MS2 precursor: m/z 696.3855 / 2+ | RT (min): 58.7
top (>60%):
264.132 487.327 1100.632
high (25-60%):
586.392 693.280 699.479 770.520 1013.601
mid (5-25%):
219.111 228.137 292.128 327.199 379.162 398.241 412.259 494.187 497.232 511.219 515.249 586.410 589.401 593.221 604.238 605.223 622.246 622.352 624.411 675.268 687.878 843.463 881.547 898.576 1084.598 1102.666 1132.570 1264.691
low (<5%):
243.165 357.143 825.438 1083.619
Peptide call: (+57.02)-AYSDQAIVNLLK
Certainty: likely, 65%
Not ruled out: anything else [long shot, 35%]
Measured neutral mass: 1390.756 Da
Explained peaks: 487.327 y4+, 586.392 y5+, 699.479 y6+, 770.520 y7+, 898.576 y8+, 1013.601 y9+, 1100.632 y10+, 292.128 b2+, 379.162 b3+, 494.187 b4+, 622.246 b5+, 693.280 b6+, 1132.570 b10+, 881.547 y8-NH3+, 1083.619 y10-NH3+, 604.238 b5-H2O+, 605.223 b5-NH3+, 675.268 b6-H2O+, 264.132 a2+, 687.878 p-NH3++, 398.241 internal AIVN, 412.259 internal QAIV

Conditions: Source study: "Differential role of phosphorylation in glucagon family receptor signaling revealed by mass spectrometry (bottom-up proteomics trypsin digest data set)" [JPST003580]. The sample was sourced from Homo sapiens. Conditions of this sample: strain: FreeStyle 293-F; material: cells; treatment: biotinylated GCGR agonist; dose: 1 µM; time: 10 min. The proteins underwent trypsin digestion.